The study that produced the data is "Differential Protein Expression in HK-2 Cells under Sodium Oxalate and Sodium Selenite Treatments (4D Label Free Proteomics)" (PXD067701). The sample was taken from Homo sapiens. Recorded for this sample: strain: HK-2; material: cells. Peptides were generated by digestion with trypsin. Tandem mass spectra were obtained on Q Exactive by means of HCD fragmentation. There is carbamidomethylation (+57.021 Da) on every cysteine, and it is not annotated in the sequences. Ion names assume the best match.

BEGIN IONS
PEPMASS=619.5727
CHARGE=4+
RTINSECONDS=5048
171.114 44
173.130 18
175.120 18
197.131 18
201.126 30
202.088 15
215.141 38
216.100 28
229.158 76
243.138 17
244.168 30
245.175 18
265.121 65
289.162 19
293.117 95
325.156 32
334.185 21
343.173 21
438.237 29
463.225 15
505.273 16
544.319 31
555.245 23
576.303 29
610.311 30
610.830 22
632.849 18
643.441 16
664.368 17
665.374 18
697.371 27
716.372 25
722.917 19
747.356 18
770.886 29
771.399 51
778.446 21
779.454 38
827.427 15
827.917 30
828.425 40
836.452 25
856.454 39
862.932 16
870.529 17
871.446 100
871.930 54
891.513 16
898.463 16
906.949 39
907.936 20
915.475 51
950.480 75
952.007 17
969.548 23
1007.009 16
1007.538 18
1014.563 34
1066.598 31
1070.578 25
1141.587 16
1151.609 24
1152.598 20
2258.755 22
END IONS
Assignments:
m/z 171.114: b(2)+
m/z 463.225: b(4)+
m/z 544.319: y(4)+
m/z 576.303: b(5)+
m/z 632.849: y(11)++
m/z 697.371: y(12)++
m/z 716.372: y(6)+
m/z 770.886: y(13)++
m/z 827.917: y(14)++
m/z 828.425: y(14)++ isotope
m/z 862.932: y(15)-NH3++
m/z 871.446: y(15)++
m/z 871.930: b(16)-NH3++
m/z 906.949: y(16)++
m/z 915.475: y(8)+
m/z 950.480: y(17)++
m/z 1007.009: y(18)++
m/z 1151.609: y(10)+
Possible sequences:
* GLYELSASNFELHVAQGDHFIK, probability 99%
Formula: C113H167N29O34 | Precursor mass error: +15.6 ppm | Share of listed intensity explained: 35% | Backbone bonds with an ion: 13 of 21 | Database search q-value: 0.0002 | From protein: Thioredoxin domain-containing protein 5 (TXNDC5, Q8NBS9) | Location: 190-211 | Taxon: Homo sapiens | Precursor neutral mass: 2474.262 Da | Cleavage: one end was not made by the enzyme